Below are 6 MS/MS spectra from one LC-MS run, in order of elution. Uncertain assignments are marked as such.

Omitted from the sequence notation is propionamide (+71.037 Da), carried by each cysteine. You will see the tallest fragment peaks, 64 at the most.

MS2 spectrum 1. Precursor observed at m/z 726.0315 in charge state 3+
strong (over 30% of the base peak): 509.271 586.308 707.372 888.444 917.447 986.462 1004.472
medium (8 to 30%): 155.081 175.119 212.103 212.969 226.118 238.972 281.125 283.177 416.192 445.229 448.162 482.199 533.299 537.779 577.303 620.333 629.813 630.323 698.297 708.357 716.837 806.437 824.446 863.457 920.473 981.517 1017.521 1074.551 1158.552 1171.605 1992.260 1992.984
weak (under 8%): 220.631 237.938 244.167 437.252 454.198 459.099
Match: TDGAHPQPISPGPGGVSSSALSR via the M+1 peak (near certain, 99%)
Modifications: none | Order not fixed by the main ion series: T1-H5, P6-I9, S19-S22
Ion assignments: 155.081 -> PG internal, 175.119 -> y1, 212.103 -> GPG internal, 226.118 -> PQ internal, 281.125 -> b6-H2O(2+), 482.199 -> b5, 509.271 -> y11(2+), 533.299 -> y5, 537.779 -> y12(2+), 577.303 -> y13-H2O(2+), 586.308 -> y13(2+), 620.333 -> y6, 629.813 -> y14(2+), 707.372 -> y7, 806.437 -> y8, 863.457 -> y9, 917.447 -> b9, 920.473 -> y10, 986.462 -> b10-H2O, 1004.472 -> b10, 1017.521 -> y11, 1074.551 -> y12, 1158.552 -> b12, 1171.605 -> y13

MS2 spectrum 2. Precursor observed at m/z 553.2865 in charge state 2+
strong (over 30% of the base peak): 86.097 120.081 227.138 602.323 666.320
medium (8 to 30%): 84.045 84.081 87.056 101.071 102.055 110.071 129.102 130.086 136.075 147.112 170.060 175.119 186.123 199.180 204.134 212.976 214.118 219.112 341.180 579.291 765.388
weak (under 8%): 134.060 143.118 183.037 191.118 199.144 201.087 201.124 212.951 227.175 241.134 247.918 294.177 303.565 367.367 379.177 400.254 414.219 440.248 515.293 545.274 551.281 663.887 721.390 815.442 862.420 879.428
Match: [+27.9949]-VVNVSSIM[+15.9949]GR (very likely, 85%); or anything else (long shot, 15%)
Modifications: formylation on the N-terminus and oxidation on M8 | Order not fixed by the main ion series: V1-V2, S6-I7, M8-G9
Ion assignments: 86.097 -> L/I immonium, 87.056 -> N immonium, 175.119 -> y1, 199.144 -> a2, 227.138 -> b2, 341.180 -> b3, 379.177 -> y3, 440.248 -> b4, 515.293 -> y5-CH4SO, 579.291 -> y5, 602.323 -> y6-CH4SO, 666.320 -> y6, 765.388 -> y7, 879.428 -> y8

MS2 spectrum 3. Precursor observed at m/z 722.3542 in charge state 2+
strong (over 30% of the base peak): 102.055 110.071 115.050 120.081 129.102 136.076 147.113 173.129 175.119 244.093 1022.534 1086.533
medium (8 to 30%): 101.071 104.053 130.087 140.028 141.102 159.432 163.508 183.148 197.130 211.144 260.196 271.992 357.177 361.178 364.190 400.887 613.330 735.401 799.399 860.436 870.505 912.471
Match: GGELCLSM[+15.9949]ASFLK via the M+1 peak (near certain, 99%)
Modifications: oxidation on M8 | Order not fixed by the main ion series: C5-L6, S7-F11
Ion assignments: 102.055 -> E immonium, 104.053 -> M immonium, 115.050 -> b2, 120.081 -> F immonium, 129.102 -> y1-H2O, 130.087 -> y1-NH3, 147.113 -> y1, 244.093 -> b3, 260.196 -> y2, 357.177 -> b4, 735.401 -> y7-CH4SO, 799.399 -> y7, 1022.534 -> y9-CH4SO, 1086.533 -> y9

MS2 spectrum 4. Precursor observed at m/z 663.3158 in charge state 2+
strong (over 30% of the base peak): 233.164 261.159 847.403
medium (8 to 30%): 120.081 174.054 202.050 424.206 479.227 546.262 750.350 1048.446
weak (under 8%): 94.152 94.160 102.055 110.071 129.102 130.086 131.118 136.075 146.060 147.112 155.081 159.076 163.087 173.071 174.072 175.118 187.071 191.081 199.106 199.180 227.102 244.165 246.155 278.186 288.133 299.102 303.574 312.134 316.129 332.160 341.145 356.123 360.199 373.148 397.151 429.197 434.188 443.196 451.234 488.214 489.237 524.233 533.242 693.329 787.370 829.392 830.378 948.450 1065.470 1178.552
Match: FLW[+31.9898]PGFGENAR (very likely, 90%)
Modifications: dioxidation on W3 | Order not fixed by the main ion series: none
Ion assignments: 102.055 -> E immonium, 120.081 -> F immonium, 155.081 -> PG internal, 159.076 -> GE-CO internal, 175.118 -> y1, 187.071 -> GE internal, 233.164 -> a2, 246.155 -> y2, 261.159 -> b2, 288.133 -> W[+31.9898]P-CO internal, 316.129 -> W[+31.9898]P internal, 332.160 -> LW[+31.9898] internal, 360.199 -> y3, 373.148 -> W[+31.9898]PG internal, 424.206 -> y8(2+), 451.234 -> a3, 479.227 -> b3, 488.214 -> PGFGE internal, 489.237 -> y4, 524.233 -> y9-H2O(2+), 533.242 -> y9(2+), 546.262 -> y5, 693.329 -> y6, 750.350 -> y7, 829.392 -> y8-H2O, 830.378 -> y8-NH3, 847.403 -> y8, 1048.446 -> y9-NH3, 1065.470 -> y9, 1178.552 -> y10

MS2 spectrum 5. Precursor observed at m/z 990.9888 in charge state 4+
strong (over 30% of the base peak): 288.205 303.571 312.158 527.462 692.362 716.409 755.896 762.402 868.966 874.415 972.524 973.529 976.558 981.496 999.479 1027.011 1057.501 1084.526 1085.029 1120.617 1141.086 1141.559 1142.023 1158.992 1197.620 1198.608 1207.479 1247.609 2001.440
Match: EGM[+15.9949]GIASSDEVDFLVLLDNMAAEQVHSLPSCPTLKR via the M+1 peak (toss-up, 60%); or anything else (toss-up, 40%)
Ion assignments: 868.966 -> y15(2+), 972.524 -> y8, 973.529 -> y8+i, 1027.011 -> y18(2+), 1084.526 -> y19(2+), 1085.029 -> y19(2+)+i, 1141.086 -> y20(2+), 1197.620 -> y21(2+), 1207.479 -> b12

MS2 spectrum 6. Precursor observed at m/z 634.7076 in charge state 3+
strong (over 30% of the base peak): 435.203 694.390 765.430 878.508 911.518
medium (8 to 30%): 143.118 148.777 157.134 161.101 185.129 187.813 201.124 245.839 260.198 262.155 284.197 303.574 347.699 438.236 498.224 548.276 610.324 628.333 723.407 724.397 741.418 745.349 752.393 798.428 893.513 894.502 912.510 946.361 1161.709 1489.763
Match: IGLNETLLGIIAPFW[+3.9949]LK (very likely, 85%); or anything else (long shot, 15%)
Modifications: oxidation to kynurenine on W15 | Order not fixed by the main ion series: I1-L3, N4-T6, L8-G9, P13-W15, L16-K17
Ion assignments: 143.118 -> a2, 157.134 -> IA-CO internal, 185.129 -> IA internal, 260.198 -> y2, 284.197 -> b3, 347.699 -> y5(2+), 435.203 -> PFW[+3.9949] internal, 610.324 -> b6-H2O, 628.333 -> b6, 694.390 -> y5, 723.407 -> b7-H2O, 724.397 -> b7-NH3, 741.418 -> b7, 765.430 -> y6, 878.508 -> y7, 893.513 -> b9-H2O, 894.502 -> b9-NH3, 911.518 -> b9, 1161.709 -> y10

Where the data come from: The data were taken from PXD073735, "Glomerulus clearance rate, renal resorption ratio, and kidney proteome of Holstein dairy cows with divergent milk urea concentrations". Sample from Bos taurus. Recorded for this sample: strain: German Holstein; material: kidney cortex and medulla; medium: total mixed ration, 15% crude protein. Protease for the digest: trypsin. MS used: Q Exactive HF.